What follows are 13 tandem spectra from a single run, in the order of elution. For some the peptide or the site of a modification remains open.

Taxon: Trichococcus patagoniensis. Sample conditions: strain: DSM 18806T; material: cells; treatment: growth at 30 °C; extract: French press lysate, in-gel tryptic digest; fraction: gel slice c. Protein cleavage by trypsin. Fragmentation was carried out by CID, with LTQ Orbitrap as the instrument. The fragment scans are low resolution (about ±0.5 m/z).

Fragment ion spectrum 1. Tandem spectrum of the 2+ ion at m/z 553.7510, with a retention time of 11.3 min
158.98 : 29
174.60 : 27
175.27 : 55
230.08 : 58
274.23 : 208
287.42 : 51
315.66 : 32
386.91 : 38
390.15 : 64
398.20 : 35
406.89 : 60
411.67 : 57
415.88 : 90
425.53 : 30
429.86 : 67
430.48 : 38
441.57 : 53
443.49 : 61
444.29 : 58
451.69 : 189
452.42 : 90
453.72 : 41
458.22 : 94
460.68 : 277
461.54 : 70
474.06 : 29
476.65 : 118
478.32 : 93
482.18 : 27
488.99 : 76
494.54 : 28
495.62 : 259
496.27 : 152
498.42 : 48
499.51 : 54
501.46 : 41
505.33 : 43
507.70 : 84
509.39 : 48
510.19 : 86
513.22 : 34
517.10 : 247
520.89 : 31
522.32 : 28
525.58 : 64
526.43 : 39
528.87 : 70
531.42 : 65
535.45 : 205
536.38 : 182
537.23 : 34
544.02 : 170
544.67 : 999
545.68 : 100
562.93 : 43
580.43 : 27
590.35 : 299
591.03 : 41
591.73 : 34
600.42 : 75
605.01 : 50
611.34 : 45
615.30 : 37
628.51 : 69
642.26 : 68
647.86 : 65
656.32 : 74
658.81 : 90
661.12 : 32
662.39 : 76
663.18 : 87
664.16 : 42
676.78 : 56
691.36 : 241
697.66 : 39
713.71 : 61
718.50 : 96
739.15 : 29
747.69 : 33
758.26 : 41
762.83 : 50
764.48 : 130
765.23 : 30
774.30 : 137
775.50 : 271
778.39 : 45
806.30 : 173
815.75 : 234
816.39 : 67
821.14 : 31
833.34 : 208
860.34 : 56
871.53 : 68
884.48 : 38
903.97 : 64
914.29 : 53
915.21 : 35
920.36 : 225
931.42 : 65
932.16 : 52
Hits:
- DANDTC[Carbamidomethyl]GVVR (prob. 99%)
Molecular formula: C42H71N15O18S
Calculated monoisotopic mass: 1105.4822 Da
Ions assigned: 158.98 is a2; 274.23 is y2; 398.20 is b4-H2O; 415.88 is b4; 460.68 is y8++; 496.27 is y9++; 517.10 is b5; 544.67 is precursor-H2O++; 590.35 is y5; 691.36 is y6; 806.30 is y7; 833.34 is b8; 914.29 is b9-H2O; 920.36 is y8

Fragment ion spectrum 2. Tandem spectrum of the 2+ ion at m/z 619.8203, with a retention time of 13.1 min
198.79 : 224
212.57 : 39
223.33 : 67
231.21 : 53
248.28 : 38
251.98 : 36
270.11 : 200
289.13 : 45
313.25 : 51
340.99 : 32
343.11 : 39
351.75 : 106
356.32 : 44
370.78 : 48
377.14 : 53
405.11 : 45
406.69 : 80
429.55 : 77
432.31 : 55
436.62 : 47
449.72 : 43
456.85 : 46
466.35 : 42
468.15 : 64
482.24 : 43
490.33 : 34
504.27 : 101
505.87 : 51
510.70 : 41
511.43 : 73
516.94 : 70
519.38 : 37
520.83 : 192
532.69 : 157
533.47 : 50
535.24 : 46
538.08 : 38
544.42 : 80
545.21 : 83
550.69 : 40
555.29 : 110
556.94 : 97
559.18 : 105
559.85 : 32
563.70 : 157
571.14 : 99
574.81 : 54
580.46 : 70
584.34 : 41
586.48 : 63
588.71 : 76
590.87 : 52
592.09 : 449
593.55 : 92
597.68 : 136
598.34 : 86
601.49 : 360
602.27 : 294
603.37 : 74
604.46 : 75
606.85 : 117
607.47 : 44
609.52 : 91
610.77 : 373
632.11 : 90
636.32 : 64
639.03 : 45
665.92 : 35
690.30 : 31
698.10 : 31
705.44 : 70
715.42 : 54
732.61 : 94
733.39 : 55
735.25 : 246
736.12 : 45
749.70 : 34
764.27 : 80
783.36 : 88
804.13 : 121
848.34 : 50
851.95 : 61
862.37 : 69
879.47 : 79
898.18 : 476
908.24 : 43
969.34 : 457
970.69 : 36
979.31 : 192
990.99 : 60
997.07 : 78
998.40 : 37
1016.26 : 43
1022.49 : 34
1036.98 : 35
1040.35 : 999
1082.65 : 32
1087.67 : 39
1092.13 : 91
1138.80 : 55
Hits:
- VVAAYQTEETK (prob. 99%)
Molecular formula: C54H87N13O20
Calculated monoisotopic mass: 1237.6190 Da
Ions assigned: 198.79 is b2; 251.98 is b3-H2O; 270.11 is b3; 340.99 is b4; 377.14 is y3; 504.27 is b5; 520.83 is y9++; 610.77 is precursor-H2O++; 632.11 is b6; 735.25 is y6; 736.12 is y6 isotope; 862.37 is b8; 898.18 is y7; 969.34 is y8; 1040.35 is y9

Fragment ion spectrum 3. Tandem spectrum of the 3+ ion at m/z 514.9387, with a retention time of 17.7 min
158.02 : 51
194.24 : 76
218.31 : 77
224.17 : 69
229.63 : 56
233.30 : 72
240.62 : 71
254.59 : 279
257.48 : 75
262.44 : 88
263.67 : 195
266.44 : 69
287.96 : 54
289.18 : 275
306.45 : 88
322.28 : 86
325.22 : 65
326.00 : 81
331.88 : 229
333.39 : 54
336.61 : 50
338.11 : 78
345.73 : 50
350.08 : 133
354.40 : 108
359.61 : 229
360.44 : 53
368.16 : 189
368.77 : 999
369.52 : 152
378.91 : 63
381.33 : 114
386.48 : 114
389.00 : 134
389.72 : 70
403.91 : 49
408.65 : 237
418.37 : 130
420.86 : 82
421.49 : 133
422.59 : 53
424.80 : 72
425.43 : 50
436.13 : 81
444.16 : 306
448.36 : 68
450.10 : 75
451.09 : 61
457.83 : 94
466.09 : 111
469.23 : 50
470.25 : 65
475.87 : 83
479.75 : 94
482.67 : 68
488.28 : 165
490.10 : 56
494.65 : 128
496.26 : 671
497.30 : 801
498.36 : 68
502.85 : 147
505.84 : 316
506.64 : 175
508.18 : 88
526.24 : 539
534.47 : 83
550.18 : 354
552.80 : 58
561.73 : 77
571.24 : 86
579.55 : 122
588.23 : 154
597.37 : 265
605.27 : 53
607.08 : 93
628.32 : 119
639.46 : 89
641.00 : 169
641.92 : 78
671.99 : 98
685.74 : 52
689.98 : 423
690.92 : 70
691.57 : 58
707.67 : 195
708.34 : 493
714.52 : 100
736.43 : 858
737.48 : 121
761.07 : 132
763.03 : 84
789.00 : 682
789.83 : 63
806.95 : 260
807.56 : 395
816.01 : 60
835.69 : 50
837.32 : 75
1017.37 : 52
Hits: no confident match

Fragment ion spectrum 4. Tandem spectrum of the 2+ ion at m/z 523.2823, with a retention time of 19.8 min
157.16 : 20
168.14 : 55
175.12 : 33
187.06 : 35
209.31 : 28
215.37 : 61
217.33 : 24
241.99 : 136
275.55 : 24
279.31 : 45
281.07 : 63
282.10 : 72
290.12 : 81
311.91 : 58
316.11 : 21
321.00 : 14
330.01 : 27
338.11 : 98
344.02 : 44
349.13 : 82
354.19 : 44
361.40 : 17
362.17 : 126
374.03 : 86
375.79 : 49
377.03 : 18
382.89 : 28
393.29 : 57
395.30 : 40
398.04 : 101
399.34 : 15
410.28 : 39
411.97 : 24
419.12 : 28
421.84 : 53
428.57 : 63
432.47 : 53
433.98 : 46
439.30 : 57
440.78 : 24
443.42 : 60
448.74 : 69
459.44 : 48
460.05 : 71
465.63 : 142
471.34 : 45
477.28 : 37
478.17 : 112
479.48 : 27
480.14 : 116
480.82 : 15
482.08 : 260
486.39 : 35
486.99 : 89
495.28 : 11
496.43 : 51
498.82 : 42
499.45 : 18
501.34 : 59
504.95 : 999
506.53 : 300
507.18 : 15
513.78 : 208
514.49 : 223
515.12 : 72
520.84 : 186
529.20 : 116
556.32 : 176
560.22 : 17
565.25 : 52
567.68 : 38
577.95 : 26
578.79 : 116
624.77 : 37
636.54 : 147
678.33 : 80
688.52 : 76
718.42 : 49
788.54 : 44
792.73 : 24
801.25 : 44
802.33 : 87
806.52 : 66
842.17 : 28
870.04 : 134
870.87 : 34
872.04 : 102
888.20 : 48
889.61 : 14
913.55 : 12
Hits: no peptide assigned

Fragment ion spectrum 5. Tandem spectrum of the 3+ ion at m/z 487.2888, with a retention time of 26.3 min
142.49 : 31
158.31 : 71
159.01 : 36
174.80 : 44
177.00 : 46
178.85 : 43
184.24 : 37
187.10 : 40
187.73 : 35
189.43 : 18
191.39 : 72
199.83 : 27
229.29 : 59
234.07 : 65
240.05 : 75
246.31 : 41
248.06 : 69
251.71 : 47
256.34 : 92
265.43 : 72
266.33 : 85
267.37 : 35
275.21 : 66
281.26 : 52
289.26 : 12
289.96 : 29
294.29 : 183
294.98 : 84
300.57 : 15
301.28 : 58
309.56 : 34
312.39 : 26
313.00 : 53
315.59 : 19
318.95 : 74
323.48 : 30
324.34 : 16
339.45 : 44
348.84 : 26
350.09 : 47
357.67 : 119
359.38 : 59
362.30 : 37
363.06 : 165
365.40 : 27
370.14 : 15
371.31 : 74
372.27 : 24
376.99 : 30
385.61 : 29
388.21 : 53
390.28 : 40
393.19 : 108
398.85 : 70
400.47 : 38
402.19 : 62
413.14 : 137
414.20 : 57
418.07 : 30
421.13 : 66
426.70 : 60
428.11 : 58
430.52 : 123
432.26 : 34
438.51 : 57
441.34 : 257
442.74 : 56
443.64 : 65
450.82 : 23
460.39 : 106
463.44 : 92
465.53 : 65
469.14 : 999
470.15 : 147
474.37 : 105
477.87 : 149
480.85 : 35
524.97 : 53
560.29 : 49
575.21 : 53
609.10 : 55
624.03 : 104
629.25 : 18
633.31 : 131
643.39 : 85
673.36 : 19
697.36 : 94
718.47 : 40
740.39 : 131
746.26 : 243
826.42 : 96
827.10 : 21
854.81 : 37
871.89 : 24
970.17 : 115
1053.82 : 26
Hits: unassigned

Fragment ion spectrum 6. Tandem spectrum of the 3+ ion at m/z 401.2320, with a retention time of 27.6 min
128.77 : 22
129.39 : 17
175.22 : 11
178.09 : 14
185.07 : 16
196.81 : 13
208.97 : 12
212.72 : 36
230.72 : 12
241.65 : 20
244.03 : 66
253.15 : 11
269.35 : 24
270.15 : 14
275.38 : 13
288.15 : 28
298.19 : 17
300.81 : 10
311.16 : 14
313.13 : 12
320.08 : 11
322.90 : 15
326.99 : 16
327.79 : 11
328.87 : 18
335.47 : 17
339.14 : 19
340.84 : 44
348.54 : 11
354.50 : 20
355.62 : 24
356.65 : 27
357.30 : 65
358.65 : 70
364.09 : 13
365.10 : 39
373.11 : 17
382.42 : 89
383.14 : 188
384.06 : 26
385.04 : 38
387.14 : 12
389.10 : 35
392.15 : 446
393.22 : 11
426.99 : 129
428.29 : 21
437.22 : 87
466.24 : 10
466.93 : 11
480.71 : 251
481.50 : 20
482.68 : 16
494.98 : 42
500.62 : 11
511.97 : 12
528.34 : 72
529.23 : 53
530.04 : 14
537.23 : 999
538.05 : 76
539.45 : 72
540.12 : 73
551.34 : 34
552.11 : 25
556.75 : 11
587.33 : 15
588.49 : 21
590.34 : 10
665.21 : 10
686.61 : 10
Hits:
- GALSGLIDAEKK (prob. 70%)
Ions assigned: 382.42 is y11+++; 437.22 is y8++; 480.71 is y9++; 537.23 is y10++

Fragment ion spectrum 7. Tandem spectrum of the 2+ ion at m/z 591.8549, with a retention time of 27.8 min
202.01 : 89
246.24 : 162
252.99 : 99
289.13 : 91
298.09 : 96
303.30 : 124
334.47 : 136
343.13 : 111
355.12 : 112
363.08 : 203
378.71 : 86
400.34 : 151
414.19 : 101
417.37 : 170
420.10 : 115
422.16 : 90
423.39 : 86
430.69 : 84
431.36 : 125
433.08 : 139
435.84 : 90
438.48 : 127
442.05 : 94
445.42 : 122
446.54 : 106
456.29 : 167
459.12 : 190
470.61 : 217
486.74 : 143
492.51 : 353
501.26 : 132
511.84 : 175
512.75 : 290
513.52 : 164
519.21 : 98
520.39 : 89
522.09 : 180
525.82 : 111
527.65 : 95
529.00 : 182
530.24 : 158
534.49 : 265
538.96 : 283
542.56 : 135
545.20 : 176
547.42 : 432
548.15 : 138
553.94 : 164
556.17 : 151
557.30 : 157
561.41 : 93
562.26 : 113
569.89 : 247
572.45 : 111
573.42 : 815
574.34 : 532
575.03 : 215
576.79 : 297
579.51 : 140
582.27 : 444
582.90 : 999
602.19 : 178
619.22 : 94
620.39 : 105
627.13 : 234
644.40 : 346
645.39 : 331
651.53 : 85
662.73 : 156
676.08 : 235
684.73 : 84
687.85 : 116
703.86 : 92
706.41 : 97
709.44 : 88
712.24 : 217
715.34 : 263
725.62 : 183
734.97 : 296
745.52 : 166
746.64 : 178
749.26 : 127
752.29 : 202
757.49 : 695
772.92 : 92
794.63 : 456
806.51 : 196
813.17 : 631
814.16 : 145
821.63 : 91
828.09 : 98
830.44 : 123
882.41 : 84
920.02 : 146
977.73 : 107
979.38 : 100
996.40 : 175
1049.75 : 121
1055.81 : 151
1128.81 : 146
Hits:
- QLLLAGGVAANR (prob. 99%)
Molecular formula: C51H91N17O15
Calculated monoisotopic mass: 1181.6881 Da
Ions assigned: 289.13 is y2; 355.12 is b3; 582.90 is precursor-H2O++; 644.40 is y7; 715.34 is y8; 752.29 is b8

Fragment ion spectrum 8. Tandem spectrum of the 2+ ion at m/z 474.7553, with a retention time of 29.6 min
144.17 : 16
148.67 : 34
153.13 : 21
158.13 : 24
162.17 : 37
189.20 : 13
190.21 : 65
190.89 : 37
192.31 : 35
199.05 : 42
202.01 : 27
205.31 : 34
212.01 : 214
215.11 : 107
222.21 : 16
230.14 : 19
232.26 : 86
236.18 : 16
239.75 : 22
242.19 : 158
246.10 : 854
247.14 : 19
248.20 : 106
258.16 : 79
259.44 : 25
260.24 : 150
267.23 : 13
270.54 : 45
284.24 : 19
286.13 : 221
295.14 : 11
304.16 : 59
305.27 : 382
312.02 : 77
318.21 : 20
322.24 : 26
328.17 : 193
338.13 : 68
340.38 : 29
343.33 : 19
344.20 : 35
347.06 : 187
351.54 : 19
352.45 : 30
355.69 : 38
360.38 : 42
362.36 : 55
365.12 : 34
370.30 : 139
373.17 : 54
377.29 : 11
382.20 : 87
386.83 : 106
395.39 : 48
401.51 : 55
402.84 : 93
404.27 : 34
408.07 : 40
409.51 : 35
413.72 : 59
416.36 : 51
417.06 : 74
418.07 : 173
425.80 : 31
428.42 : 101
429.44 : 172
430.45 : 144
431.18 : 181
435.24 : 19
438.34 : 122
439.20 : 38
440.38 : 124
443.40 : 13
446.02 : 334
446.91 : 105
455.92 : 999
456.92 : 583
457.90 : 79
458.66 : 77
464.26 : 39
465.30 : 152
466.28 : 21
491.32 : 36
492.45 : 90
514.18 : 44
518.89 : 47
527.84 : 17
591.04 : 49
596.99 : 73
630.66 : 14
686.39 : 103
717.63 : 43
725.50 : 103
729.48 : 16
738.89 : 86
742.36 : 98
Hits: no reliable match

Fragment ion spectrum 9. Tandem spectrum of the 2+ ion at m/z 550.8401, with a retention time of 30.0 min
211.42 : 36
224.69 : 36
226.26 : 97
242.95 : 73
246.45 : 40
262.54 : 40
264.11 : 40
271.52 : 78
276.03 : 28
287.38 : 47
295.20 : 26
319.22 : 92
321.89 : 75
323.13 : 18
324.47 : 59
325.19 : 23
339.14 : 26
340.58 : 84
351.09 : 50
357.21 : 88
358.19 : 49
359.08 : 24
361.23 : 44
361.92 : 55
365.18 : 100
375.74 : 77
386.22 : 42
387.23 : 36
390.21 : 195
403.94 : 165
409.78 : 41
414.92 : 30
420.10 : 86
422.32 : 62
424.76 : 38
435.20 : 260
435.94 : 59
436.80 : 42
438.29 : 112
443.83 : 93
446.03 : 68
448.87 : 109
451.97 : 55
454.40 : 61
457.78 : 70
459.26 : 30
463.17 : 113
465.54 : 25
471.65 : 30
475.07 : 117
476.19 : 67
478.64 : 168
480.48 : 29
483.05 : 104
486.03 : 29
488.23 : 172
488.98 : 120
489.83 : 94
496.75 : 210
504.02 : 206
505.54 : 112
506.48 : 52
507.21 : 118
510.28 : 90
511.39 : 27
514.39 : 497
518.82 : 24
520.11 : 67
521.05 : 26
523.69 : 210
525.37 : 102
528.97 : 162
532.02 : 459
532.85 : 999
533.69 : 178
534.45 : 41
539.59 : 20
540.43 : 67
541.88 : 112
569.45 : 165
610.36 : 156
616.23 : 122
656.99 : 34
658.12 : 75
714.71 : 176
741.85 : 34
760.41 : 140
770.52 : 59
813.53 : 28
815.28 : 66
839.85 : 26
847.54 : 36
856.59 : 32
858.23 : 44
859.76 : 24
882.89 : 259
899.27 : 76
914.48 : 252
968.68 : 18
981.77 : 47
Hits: no reliable match

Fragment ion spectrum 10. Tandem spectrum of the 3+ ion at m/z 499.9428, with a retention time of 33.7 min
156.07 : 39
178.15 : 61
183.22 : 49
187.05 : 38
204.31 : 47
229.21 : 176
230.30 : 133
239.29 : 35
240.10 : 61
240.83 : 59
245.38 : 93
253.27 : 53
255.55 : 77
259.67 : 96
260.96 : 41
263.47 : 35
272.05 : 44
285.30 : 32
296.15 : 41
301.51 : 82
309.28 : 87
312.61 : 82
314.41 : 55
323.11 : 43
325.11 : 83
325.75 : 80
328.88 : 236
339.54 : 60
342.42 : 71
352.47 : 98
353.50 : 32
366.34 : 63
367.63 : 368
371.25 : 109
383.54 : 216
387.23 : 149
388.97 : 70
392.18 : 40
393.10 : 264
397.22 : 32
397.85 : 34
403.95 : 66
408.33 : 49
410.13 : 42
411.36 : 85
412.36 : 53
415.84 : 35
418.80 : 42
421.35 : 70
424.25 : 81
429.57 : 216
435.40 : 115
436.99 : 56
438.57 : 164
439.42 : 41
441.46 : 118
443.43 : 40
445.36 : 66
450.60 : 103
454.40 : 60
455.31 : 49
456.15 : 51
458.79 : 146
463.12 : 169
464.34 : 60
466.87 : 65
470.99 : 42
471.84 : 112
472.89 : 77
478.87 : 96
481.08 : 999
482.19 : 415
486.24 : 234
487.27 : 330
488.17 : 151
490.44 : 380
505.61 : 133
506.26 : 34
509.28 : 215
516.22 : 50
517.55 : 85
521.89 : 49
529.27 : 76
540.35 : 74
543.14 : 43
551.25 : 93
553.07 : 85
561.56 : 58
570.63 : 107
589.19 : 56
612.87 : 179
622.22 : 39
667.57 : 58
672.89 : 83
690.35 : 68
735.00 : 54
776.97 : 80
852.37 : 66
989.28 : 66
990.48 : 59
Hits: none found

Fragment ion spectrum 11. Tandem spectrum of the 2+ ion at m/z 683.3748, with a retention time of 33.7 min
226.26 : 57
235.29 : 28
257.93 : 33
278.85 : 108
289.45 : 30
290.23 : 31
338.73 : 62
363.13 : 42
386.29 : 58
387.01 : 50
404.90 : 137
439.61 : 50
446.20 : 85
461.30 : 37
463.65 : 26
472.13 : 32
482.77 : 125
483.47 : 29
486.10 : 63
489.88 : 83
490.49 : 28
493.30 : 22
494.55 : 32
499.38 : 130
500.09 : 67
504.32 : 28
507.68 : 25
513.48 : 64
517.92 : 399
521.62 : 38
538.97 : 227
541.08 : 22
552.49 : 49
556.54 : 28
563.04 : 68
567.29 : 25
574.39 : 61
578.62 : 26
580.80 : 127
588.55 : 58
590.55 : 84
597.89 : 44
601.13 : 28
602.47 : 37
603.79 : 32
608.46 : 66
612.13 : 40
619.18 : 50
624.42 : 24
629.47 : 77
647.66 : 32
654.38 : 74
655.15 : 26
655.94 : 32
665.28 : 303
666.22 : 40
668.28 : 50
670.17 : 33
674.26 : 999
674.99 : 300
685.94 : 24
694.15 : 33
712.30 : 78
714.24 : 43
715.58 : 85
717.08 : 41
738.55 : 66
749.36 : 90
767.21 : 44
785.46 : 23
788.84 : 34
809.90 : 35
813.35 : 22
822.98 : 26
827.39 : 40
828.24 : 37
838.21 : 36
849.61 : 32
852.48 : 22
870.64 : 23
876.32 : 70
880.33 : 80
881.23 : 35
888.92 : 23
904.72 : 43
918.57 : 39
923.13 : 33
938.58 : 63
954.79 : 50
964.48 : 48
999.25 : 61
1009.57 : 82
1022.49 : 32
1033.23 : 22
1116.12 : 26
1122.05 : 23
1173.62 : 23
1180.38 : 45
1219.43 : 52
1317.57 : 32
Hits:
- EGGLELLDKYTK (prob. 80%)
Ions assigned: 486.10 is b5; 538.97 is y4; 590.55 is y10++; 654.38 is y5; 674.26 is precursor-H2O++; 712.30 is b7; 749.36 is y6-H2O; 827.39 is b8; 880.33 is y7; 881.23 is y7 isotope; 1009.57 is y8

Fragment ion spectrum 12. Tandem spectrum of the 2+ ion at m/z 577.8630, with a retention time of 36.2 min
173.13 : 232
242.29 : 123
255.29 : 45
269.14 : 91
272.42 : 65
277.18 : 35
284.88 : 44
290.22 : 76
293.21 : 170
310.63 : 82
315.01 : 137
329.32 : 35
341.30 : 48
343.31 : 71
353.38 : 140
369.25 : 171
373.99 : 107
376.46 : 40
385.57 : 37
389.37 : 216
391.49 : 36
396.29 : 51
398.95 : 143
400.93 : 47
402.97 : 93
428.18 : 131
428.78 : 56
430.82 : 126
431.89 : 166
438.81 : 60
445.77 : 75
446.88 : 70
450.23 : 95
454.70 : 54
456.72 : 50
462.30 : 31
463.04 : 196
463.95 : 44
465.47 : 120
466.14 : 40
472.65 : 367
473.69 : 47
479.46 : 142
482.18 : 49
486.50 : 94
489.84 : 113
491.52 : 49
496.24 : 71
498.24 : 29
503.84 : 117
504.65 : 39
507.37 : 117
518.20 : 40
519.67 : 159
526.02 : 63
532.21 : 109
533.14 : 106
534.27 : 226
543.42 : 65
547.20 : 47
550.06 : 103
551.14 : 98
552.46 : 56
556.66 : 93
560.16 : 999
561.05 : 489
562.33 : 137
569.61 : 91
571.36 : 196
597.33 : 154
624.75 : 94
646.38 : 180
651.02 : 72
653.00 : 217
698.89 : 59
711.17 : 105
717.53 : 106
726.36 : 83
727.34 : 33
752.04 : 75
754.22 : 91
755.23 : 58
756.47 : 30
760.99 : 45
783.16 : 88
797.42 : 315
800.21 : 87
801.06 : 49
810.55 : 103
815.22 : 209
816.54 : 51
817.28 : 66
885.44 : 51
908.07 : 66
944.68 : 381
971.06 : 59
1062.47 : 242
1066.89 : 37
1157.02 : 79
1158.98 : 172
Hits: no confident match

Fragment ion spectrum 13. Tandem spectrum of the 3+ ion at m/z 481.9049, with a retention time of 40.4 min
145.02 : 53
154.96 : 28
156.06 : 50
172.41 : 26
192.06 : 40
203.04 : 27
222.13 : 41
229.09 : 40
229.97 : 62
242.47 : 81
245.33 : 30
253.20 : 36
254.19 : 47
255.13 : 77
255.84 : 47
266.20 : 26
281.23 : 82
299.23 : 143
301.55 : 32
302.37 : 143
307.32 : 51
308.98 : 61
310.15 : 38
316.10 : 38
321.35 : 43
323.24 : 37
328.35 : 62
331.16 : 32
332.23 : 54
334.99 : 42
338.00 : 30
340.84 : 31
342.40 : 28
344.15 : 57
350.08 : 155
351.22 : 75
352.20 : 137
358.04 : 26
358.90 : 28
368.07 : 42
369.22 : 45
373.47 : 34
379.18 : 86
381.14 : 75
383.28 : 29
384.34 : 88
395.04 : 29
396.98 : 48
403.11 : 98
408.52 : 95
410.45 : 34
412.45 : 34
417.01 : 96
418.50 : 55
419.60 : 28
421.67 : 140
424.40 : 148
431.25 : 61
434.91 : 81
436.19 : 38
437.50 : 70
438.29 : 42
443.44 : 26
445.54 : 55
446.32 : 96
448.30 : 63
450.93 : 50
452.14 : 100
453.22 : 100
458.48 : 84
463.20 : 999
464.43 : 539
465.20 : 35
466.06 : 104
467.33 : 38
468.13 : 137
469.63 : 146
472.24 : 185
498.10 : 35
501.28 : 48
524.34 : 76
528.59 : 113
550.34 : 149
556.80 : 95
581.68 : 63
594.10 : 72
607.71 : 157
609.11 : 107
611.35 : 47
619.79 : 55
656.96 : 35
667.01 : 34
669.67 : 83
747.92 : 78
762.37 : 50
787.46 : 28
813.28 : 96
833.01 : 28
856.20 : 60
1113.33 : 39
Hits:
- DNDPVVFLEHMK (prob. 45%)
Ions assigned: 229.97 is b2; 403.11 is y6++; 452.14 is y7++; 550.34 is y9++; 607.71 is y10++